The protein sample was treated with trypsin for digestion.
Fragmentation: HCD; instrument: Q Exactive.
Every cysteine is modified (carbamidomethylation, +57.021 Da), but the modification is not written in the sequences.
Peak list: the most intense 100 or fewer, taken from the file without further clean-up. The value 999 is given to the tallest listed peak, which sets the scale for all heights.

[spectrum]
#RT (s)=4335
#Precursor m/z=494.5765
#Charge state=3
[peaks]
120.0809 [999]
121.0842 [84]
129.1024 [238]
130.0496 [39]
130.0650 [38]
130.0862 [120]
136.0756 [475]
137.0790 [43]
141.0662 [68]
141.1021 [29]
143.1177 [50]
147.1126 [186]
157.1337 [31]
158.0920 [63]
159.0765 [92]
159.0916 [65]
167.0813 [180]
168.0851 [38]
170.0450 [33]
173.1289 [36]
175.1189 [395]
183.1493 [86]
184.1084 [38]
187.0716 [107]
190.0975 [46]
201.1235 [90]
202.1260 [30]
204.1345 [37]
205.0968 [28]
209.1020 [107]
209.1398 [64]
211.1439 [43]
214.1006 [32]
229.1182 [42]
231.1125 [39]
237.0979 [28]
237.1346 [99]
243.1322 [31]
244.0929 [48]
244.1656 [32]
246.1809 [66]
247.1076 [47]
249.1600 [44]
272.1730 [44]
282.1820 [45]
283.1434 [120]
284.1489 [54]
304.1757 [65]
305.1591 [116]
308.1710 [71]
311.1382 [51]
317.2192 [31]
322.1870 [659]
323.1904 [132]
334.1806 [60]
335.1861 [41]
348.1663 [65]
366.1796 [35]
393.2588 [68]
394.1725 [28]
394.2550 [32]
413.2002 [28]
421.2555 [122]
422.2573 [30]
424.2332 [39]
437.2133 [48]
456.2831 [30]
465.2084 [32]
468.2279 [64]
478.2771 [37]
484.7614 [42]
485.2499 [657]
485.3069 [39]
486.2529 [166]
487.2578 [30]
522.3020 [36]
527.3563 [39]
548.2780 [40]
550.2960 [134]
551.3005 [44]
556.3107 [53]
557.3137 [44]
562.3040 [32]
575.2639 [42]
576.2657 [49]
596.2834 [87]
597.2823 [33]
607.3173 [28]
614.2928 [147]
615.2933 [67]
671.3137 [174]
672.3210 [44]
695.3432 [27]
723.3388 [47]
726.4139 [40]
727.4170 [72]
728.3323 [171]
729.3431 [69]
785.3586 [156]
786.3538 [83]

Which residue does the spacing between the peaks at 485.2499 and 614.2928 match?
Peak-to-peak difference 129.0429; matches glutamate (E), residue mass 129.0426.

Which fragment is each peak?
ion	m/z
y1	175.1189
y3	485.2499
y4	614.2928
y5	671.3137
y6	728.3323
y7	785.3586
b3	322.1870
b4	421.2555
b5	550.2960
y1-NH3	158.0920
y2-NH3	305.1591
y3-NH3	468.2279
y4-H2O	596.2834
b3-H2O	304.1757
a2	157.1337
a4	393.2588
a5	522.3020
internal-GE-CO	159.0765
internal-GE	187.0716
internal-VE-CO	201.1235
internal-FG	205.0968
internal-AH	209.1020
internal-HV-CO	209.1398
internal-VE	229.1182
internal-HV	237.1346
internal-GGE	244.0929
internal-YF-CO	283.1434
internal-AHV	308.1710
internal-YF	311.1382
internal-HVE-H2O	348.1663
internal-HVE	366.1796
internal-AHVE	437.2133
imm F	120.0809
imm Y	136.0756
imm F 13C	121.0842
imm Y 13C	137.0790
internal-VE-CO 13C	202.1260
internal-YF-CO 13C	284.1489
b3 13C	323.1904
b4 13C	422.2573
y3 13C	486.2529
y3 13C2	487.2578
b5 13C	551.3005
y4-H2O 13C	597.2823
y4 13C	615.2933
y5 13C	672.3210

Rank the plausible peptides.
#1 LAHVEFGGGEYFR: 99%

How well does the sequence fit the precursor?
theoretical_mz=494.5772; error=-1.5 ppm.